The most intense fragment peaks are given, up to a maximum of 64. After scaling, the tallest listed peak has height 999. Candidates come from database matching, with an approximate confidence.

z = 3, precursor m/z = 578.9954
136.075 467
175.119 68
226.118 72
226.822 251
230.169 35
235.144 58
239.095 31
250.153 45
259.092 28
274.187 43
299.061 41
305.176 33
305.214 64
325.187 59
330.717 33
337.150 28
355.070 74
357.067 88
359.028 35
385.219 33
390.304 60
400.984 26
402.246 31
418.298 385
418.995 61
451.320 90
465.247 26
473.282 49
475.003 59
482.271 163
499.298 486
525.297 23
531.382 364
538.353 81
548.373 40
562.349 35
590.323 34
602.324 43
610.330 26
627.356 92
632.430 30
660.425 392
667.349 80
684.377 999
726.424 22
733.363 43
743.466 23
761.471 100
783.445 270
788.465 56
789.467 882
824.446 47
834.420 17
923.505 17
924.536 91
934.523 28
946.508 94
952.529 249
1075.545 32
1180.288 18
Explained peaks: {"175.119": "y1+ +R", "274.187": "y2+ +V", "402.246": "y3+ +Q", "499.298": "y4+ +P", "250.153": "y4++", "627.356": "y5+ +Q", "684.377": "y6+ +G", "783.445": "y7+ +V", "946.508": "y8+ +Y", "1075.545": "y9+ +E", "418.298": "b1+ +[TMTpro]-L", "531.382": "b2+ +L", "660.425": "b3+ +E", "789.467": "b4+ +E", "952.529": "b5+ +Y", "385.219": "y3-NH3+", "482.271": "y4-NH3+", "610.330": "y5-NH3+", "667.349": "y6-NH3+", "465.247": "y8-NH3++", "934.523": "b5-H2O+", "390.304": "a1+", "632.430": "a3+", "761.471": "a4+", "924.536": "a5+", "226.118": "internal-QP", "259.092": "internal-EE", "325.187": "internal-PQV", "136.075": "imm(Y)", "305.214": "intact tag"}
Assignment: [TMTpro]-LLEEYVGQPQVR
How sure: confident
Modifications: a TMTpro tag on the N-terminus
Chemical formula: C72[13C]7H128N18[15N]2O23
Mass error: +0.4 ppm
Share of listed intensity explained: 79%
Cleavages seen: 11 of 11
Precursor neutral mass: 1733.964 Da
Stretches of unproven order: none

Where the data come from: Proteolysis: trypsin. Instrument of acquisition: Orbitrap Fusion Lumos.